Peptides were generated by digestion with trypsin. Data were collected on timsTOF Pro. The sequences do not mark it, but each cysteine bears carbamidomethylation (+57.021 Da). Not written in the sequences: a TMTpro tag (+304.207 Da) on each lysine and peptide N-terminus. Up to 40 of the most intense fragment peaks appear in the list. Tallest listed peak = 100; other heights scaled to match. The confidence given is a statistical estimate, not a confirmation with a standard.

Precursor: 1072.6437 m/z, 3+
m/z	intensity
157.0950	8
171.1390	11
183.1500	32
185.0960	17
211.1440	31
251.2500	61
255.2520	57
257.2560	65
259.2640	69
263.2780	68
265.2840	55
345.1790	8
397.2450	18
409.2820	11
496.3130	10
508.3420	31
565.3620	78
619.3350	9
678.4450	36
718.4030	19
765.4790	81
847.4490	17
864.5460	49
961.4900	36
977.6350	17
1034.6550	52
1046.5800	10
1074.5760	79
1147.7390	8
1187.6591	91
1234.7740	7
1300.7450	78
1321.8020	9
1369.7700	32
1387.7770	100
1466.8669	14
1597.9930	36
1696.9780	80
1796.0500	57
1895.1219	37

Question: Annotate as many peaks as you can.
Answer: 183.1500 internal PL-CO, 211.1440 internal PL, 345.1790 internal SSLG, 397.2450 internal SPLV, 409.2820 internal PLVV, 508.3420 y2, 565.3620 y3, 619.3350 b3, 678.4450 y4, 718.4030 b4, 765.4790 y5, 847.4490 b5, 864.5460 y6, 961.4900 b6, 977.6350 y7, 1034.6550 y8, 1046.5800 a7, 1074.5760 b7, 1147.7390 y9, 1187.6591 b8, 1234.7740 y10, 1300.7450 b9, 1321.8020 y11, 1369.7700 b10-H2O, 1387.7770 b10, 1696.9780 b13, 1796.0500 b14, 1895.1219 b15

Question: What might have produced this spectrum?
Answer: DQAVENILLSPLVVVSSLGLVSLGGK
Confidence in the match: 99%